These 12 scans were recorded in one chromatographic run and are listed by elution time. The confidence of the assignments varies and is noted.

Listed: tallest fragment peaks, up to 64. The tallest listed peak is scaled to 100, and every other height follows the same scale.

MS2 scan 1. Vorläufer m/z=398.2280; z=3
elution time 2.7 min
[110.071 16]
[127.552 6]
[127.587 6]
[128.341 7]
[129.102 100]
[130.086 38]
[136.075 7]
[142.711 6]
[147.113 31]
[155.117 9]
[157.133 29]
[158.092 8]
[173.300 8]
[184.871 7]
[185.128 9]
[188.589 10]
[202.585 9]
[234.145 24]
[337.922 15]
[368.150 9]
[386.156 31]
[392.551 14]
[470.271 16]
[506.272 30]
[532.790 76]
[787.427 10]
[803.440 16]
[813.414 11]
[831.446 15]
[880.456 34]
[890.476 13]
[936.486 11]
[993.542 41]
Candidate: KALERPYTSK
Posterior probability: 95%
Monoisotopic mass: 1191.6612 Da
Matched peaks: [(129.102, "y1-H2O"), (532.790, "y9 2+"), (993.542, "y8"), (130.086, "y1-NH3"), (880.456, "y7"), (147.113, "y1"), (234.145, "y2"), (470.271, "int ALER"), (392.551, "precursor-NH3 3+"), (136.075, "immonium Y")]

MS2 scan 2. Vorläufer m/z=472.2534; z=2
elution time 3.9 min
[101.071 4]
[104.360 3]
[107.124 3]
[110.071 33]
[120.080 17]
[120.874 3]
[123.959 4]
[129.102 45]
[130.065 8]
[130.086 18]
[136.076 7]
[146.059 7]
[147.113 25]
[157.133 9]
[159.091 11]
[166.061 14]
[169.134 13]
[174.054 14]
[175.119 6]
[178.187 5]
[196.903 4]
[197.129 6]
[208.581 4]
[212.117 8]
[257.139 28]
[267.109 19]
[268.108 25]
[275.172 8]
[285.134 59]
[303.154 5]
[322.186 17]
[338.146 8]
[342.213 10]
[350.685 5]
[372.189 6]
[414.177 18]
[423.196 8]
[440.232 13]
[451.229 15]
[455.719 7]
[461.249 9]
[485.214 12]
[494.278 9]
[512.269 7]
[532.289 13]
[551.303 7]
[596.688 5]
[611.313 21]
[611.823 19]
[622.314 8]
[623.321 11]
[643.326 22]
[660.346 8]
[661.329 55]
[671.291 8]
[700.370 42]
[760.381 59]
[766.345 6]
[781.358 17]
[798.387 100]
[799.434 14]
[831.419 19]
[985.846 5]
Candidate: unassigned

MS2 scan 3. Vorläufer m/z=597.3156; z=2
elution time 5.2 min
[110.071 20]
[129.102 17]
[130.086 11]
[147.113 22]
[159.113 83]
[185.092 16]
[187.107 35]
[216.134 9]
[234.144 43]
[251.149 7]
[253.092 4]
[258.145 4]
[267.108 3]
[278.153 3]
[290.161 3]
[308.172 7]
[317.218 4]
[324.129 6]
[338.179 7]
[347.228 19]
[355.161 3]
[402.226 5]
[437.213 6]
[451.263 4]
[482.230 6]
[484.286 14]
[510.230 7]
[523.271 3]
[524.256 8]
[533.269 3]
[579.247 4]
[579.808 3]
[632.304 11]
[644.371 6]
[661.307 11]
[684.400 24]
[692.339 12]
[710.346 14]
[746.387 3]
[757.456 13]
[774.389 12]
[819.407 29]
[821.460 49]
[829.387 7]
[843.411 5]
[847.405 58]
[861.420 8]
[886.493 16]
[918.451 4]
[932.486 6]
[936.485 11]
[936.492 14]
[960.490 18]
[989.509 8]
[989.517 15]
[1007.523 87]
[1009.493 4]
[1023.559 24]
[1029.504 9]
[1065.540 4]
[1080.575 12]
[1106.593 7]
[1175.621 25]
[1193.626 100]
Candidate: none found

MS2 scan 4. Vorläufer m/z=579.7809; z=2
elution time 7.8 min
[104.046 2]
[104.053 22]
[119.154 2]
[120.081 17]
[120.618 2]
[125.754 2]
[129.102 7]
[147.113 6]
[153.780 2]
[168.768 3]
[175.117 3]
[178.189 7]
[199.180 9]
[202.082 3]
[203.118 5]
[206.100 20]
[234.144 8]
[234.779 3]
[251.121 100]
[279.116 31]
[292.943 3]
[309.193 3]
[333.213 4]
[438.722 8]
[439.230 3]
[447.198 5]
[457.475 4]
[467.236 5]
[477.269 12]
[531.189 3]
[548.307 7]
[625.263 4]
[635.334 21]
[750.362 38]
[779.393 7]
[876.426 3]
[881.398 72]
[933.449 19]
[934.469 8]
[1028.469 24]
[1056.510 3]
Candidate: unassigned

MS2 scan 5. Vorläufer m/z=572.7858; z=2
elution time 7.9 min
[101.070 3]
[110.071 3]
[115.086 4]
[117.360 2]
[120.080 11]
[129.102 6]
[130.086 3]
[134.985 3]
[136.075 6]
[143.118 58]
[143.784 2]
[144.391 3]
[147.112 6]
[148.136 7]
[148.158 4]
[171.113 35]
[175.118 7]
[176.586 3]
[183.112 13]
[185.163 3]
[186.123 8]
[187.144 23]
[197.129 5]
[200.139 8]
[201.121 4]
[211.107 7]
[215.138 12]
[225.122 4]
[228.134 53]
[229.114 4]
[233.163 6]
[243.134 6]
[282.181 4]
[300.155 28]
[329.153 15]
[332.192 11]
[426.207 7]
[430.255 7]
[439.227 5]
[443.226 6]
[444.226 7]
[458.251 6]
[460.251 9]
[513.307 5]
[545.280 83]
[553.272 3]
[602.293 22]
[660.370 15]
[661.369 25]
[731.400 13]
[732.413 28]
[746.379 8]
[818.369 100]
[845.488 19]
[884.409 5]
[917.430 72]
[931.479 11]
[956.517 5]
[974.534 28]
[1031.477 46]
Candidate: INVSEYTYR
Posterior probability: 90%
Monoisotopic mass: 1143.5560 Da
Matched peaks: [(818.369, "y6"), (917.430, "y7"), (228.134, "b2"), (1031.477, "y8"), (602.293, "y4"), (200.139, "a2"), (211.107, "b2-NH3"), (175.118, "y1"), (136.075, "immonium Y"), (439.227, "y3")]

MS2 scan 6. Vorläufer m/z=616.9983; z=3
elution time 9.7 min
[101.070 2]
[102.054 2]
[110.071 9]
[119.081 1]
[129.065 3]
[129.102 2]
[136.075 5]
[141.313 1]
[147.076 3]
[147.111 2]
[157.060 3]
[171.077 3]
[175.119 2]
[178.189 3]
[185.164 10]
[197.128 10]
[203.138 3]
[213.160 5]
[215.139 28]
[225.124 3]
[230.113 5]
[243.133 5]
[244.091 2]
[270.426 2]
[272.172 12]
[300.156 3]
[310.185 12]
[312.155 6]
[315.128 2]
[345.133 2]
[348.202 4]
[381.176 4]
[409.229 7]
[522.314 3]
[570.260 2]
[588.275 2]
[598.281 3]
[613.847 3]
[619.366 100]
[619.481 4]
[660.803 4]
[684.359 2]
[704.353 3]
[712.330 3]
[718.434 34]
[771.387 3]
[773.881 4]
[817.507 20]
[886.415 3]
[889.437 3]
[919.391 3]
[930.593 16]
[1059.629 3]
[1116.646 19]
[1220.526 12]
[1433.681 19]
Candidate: ELSSSVQGELVTPLHPR
Posterior probability: 80%
Alternatives: ELSSSVQGELTVPLHPR (confidence 10%)
The order of two neighbouring residues is in doubt.
Matched peaks for the first candidate: [(619.366, "y5"), (215.139, "a2"), (310.185, "y5 2+"), (272.172, "y2"), (185.164, "int LV-CO"), (110.071, "immonium H"), (409.229, "y3"), (312.155, "b3-H2O"), (213.160, "int LV"), (243.133, "b2"), (348.202, "int PLH"), (522.314, "y4"), (300.156, "int GEL"), (225.124, "b2-H2O"), (175.119, "y1"), (315.128, "int QGE"), (101.070, "immonium Q"), (102.054, "a1")]

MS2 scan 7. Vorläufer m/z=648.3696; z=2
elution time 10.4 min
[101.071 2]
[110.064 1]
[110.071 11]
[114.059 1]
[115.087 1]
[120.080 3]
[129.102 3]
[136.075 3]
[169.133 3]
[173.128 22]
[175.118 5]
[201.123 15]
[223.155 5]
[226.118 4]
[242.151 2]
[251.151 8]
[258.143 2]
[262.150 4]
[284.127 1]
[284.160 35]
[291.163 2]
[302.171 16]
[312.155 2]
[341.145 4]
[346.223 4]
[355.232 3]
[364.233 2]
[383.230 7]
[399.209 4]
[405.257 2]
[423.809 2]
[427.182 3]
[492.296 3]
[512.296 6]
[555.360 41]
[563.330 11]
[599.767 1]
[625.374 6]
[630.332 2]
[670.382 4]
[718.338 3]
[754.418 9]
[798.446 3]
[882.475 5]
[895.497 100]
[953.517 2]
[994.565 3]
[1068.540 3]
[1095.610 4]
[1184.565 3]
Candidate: unknown

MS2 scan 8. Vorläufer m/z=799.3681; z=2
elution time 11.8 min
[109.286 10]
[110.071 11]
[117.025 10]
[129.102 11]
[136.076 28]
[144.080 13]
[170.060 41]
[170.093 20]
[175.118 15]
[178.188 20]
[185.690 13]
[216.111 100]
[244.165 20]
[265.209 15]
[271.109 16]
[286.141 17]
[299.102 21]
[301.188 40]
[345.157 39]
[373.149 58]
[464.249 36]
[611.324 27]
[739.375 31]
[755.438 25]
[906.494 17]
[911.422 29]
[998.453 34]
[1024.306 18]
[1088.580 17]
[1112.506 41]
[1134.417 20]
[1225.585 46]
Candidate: no peptide assigned

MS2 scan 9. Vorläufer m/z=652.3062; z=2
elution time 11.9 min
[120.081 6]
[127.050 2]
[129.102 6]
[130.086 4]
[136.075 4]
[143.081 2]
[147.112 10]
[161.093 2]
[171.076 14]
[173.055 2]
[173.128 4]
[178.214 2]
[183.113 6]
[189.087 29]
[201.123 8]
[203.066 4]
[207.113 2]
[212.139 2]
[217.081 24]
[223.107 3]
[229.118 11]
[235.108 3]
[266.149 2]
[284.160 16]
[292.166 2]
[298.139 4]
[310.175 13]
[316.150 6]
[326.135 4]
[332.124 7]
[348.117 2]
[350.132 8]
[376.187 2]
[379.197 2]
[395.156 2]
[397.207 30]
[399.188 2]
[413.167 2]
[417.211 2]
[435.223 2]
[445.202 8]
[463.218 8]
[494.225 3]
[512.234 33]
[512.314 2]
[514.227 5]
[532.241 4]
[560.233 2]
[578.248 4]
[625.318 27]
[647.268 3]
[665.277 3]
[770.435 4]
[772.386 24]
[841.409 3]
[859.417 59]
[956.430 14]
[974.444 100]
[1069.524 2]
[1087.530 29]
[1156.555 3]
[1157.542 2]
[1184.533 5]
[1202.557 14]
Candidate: no peptide assigned

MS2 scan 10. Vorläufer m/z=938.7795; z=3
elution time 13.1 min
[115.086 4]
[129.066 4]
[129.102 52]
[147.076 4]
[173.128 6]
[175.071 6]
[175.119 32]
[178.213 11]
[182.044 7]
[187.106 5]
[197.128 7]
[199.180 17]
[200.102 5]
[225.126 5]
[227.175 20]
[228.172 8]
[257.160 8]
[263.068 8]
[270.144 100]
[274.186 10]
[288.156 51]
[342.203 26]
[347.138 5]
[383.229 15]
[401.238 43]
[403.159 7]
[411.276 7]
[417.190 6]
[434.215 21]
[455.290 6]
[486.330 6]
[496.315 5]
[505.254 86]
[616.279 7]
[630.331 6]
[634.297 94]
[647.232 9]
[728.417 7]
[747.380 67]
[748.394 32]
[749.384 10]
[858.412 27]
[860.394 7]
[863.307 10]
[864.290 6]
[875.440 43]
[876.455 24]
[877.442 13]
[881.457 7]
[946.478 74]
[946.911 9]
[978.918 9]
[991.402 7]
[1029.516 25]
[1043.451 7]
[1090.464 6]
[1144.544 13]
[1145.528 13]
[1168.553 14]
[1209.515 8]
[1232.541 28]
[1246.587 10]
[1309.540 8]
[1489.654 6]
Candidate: unknown

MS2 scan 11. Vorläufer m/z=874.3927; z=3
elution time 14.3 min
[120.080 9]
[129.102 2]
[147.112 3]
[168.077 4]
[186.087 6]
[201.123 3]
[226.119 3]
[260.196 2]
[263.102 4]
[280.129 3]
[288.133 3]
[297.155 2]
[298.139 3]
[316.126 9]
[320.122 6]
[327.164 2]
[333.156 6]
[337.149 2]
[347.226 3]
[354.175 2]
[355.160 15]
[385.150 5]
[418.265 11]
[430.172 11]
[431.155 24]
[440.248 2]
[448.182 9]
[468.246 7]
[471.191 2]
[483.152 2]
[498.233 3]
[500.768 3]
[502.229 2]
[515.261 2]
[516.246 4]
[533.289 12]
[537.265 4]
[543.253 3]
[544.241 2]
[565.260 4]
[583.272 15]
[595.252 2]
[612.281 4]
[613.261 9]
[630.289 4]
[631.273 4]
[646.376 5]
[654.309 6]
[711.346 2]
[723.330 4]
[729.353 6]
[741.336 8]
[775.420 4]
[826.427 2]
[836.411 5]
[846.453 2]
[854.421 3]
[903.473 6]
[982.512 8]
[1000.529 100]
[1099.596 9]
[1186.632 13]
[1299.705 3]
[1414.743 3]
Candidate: unidentified

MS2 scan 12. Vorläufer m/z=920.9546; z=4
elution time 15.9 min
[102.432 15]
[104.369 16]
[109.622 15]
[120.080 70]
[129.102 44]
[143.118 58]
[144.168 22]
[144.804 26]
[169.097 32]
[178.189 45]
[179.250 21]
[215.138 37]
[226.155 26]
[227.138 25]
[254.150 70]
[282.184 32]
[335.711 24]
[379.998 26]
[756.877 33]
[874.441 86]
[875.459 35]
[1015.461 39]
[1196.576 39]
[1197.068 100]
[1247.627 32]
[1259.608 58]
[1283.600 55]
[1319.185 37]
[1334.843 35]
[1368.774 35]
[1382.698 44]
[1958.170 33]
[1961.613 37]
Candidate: no reliable match

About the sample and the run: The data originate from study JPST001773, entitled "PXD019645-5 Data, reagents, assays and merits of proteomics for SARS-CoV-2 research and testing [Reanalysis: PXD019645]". Cleavage enzyme: trypsin. Tandem mass spectra were obtained on Orbitrap Fusion Lumos.